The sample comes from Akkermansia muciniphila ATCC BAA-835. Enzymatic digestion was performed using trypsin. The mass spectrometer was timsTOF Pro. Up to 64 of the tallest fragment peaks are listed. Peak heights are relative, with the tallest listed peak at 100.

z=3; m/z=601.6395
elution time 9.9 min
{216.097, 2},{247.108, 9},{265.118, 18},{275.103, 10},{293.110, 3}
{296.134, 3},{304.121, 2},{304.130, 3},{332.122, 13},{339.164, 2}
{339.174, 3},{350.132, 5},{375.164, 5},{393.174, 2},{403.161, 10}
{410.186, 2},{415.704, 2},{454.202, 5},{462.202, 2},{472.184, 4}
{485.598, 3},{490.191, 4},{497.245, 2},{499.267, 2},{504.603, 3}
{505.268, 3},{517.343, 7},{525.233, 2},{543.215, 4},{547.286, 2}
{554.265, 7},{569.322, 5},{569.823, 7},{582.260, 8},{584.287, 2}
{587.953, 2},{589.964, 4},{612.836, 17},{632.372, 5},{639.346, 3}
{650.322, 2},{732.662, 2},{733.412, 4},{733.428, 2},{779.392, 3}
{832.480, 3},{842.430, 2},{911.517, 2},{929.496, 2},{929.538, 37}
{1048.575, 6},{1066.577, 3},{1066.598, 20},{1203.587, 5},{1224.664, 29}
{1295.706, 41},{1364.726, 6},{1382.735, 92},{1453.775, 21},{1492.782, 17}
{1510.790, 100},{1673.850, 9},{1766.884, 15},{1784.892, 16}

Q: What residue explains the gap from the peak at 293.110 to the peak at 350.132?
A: The residue mass of glycine (G) is 57.021, which matches the gap of 57.022.

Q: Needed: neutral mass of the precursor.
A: It comes to 1801.897 Da, via (m/z − 1.00728) × 3.

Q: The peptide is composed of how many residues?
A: 17 residues in total.

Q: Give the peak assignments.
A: 517.343 = y4; 632.372 = y5; 733.428 = y6; 832.480 = y7; 929.538 = y8; 1066.598 = y9; 569.322 = y10²⁺; 1224.664 = y11; 612.836 = y11²⁺; 1295.706 = y12; 1382.735 = y13; 1453.775 = y14; 1510.790 = y15; 1673.850 = y16; 293.110 = b2; 350.132 = b3; 911.517 = y8-H2O; 1048.575 = y9-H2O; 639.346 = y12-H2O²⁺; 1364.726 = y13-H2O; 1492.782 = y15-H2O; 275.103 = b2-H2O; 332.122 = b3-H2O; 403.161 = b4-H2O; 490.191 = b5-H2O; 265.118 = a2; 216.097 = GAS internal; 296.134 = SAH internal

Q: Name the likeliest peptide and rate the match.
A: EYGASASAHPVTDTLKR
Chance of being right: 99%

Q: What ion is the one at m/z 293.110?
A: The ion at m/z 293.110 is b2, corresponding to the first 2 residues (EY), charge 1+.

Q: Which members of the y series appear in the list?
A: y4, y5, y6, y7, y8, y9, y10, y11, y12, y13, y14, y15 and y16.

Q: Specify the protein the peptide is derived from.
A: 2-C-methyl-D-erythritol 4-phosphate cytidylyltransferase (Amuc_0068, B2ULC4), residues 122 to 138.

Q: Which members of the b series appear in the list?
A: b2 and b3.